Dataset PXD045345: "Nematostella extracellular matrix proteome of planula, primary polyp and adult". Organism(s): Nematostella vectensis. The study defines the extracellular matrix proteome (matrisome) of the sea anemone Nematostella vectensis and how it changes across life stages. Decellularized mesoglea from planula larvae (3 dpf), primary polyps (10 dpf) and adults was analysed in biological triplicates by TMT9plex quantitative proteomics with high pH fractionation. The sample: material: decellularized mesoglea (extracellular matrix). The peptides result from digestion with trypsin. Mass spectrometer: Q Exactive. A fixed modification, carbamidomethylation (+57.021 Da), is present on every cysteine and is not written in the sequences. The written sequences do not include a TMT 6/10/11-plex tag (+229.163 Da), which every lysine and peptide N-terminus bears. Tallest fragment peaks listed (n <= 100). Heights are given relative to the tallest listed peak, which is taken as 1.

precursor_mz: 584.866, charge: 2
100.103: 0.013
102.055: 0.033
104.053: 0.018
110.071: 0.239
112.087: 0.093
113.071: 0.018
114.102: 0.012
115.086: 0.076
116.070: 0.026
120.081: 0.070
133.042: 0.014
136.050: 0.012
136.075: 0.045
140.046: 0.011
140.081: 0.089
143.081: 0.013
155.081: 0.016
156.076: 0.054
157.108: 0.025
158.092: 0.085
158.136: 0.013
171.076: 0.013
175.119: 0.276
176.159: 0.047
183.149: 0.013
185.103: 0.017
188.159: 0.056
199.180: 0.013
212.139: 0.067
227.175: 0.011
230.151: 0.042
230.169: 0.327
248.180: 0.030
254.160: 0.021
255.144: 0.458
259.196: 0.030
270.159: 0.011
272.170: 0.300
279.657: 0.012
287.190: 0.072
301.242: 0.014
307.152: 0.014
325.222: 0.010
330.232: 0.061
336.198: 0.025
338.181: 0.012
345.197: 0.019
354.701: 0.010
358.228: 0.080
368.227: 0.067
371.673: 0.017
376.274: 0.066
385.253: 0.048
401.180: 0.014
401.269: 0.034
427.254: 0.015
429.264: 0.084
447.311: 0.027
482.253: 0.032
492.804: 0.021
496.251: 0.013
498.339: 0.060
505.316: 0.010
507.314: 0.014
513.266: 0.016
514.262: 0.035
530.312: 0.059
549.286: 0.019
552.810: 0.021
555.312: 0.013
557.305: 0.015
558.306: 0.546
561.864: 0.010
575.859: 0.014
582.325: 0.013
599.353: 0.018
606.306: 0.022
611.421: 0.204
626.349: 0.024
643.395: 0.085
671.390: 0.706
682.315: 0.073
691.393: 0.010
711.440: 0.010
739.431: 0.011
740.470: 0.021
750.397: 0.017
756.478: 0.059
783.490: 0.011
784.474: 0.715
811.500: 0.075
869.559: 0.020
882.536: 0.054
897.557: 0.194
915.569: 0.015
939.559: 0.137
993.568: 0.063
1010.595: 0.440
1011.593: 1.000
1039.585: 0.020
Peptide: GAAEILLPR (99%)
PTMs: only the fixed ones; Calculated monoisotopic mass: 1167.7178 Da; Explained intensity: 60%; Bond coverage: 8 of 8; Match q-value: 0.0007; Protein match: Calcium-transporting ATPase (NEMVEDRAFT_v1g166010, A7S3H9); Species: Nematostella vectensis; Residues whose order the peaks leave open: none
Interpreted peaks:
- immonium E, 102.06
- immonium R-NH3, 112.09
- int(AA-CO), 115.09
- int(AA), 143.08
- y1-H2O, 157.11
- y1-NH3, 158.09
- y1, 175.12
- int(IL-CO), 199.18
- int(IL), 227.18
- tag ion, 230.17
- y2-H2O, 254.16
- y2-NH3, 255.14
- a1, 259.20
- y2, 272.17
- b1, 287.19
- a2, 330.23
- b2, 358.23
- y3-NH3, 368.23
- y3, 385.25
- a3, 401.27
- int(AEIL), 427.25
- b3, 429.26
- y4, 498.34
- a4, 530.31
- b4, 558.31
- p-H2O 2+, 575.86
- y5, 611.42
- a5, 643.40
- b5, 671.39
- y6, 740.47
- a6, 756.48
- b6, 784.47
- y7, 811.50
- a7, 869.56
- y8, 882.54
- b7, 897.56